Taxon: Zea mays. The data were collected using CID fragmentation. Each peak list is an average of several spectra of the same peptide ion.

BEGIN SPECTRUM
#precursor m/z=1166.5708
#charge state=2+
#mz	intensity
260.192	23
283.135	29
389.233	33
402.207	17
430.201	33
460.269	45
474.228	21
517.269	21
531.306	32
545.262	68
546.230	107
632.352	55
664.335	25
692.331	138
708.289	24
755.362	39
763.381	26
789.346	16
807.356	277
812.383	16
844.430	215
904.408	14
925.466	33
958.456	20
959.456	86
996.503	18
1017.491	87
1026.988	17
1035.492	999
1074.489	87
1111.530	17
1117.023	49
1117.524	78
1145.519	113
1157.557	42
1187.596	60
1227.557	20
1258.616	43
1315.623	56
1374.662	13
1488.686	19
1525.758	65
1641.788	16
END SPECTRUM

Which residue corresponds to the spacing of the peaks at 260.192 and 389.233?
The gap equals 129.041 and corresponds to glutamate (E), which has a residue mass of 129.043.

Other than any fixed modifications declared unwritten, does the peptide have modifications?
No modifications to list.

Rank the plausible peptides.
VYPGGAFDPLGLADDPDTAAELK [99%]

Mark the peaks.
1035.492: y21^2
807.356: b8
844.430: y8
692.331: b7
1145.519: y11
1017.491: b10
959.456: y9
1117.524: y22^2 isotope
545.262: b6
1525.758: y15
1187.596: b12
1315.623: y13
632.352: y6
1117.023: y22^2
460.269: y4
1157.557: precursor-H2O^2
389.233: y3
430.201: internal PGGAF
531.306: y5
283.135: internal PGGA
763.381: y15^2
664.335: a7
260.192: y2
474.228: b5
517.269: a6
958.456: y19^2
1488.686: b15
1026.988: y21-NH3^2
789.346: b8-H2O
812.383: y16-NH3^2
904.408: b9

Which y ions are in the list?
y2, y3, y4, y5, y6, y8, y9, y11, y13, y15, y19, y21 and y22.

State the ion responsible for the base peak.
That's y21^2 at m/z 1035.492, in other words the last 21 residues (PGGAFDPLGLADDPDTAAELK), charge 2+.